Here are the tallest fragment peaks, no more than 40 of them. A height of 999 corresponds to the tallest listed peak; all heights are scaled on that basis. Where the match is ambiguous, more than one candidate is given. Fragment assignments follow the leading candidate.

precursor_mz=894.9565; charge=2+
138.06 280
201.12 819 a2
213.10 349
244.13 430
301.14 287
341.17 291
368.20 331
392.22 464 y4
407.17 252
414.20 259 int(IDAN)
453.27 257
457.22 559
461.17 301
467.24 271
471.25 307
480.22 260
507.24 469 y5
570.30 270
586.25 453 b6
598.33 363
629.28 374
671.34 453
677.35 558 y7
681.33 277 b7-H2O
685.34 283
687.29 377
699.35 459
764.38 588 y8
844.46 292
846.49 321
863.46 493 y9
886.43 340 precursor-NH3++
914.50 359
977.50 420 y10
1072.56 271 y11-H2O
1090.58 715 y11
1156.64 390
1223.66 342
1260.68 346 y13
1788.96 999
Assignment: DIDANGILNVSAVDKSTG
ID confidence: very strong, 99%
Modifications: none
Molecular formula: C74H125N21O30
Matched intensity: 41%
Backbone bonds with an ion: 9 of 17
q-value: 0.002
Observed mass: 1787.898 Da
Order taken from the database: D1-N5, A12-V13, K15-G18

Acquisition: In terms of species, the sample is from Homo sapiens. The sample: run type: fraction series; strain: IHW09090; material: HLA-homozygous B lymphoblastoid cells; medium: RPMI with 15% fetal bovine serum and sodium pyruvate; extract: HLA-DQ-bound peptides (SPVL3 antibody affinity eluate); fraction: RP-HPLC fraction 21. Sample preparation did not include digestion with a protease. The experiment used TripleTOF 5600 as its mass spectrometer.